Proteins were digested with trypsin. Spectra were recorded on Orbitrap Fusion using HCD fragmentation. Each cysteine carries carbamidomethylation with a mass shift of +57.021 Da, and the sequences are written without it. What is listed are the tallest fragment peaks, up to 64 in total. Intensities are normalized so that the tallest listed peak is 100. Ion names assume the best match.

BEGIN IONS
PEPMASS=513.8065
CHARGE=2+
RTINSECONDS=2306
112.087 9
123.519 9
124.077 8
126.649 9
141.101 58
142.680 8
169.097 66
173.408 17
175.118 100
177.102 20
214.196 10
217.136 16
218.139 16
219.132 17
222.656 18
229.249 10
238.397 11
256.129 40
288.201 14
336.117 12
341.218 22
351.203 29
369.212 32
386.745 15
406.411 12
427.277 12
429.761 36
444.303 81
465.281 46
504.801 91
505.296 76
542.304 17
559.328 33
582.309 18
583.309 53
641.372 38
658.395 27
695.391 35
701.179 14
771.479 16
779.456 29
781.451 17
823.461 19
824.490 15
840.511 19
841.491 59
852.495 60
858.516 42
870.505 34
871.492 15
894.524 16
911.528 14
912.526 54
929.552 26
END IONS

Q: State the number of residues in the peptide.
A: 9 residues.

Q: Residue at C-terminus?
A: Arginine (R).

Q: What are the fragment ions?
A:
| m/z | ion |
|---|---|
| 175.118 | y1+ +R |
| 444.303 | y3+ +LR |
| 559.328 | y4+ +D |
| 658.395 | y5+ +V |
| 771.479 | y6+ +L |
| 858.516 | y7+ +S |
| 429.761 | y7++ |
| 929.552 | y8+ +A |
| 465.281 | y8++ |
| 169.097 | b2+ +PA |
| 256.129 | b3+ +S |
| 369.212 | b4+ +L |
| 583.309 | b6+ +VD |
| 852.495 | b8+ +LR |
| 427.277 | y3-NH3+ |
| 542.304 | y4-NH3+ |
| 641.372 | y5-NH3+ |
| 840.511 | y7-H2O+ |
| 841.491 | y7-NH3+ |
| 912.526 | y8-NH3+ |
| 351.203 | b4-H2O+ |
| 141.101 | a2+ |
| 341.218 | a4+ |
| 504.801 | precursor-H2O++ |
| 505.296 | precursor-NH3++ |
| 112.087 | imm. R-NH3 |

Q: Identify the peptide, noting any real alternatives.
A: PASLVDLRR 0.99

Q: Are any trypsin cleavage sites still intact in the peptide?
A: The missed-cleavage count is 1, with no cut after R8.

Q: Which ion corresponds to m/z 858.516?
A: The identity of the m/z 858.516 peak is y7+: the last 7 residues (SLVDLRR), charge 1+.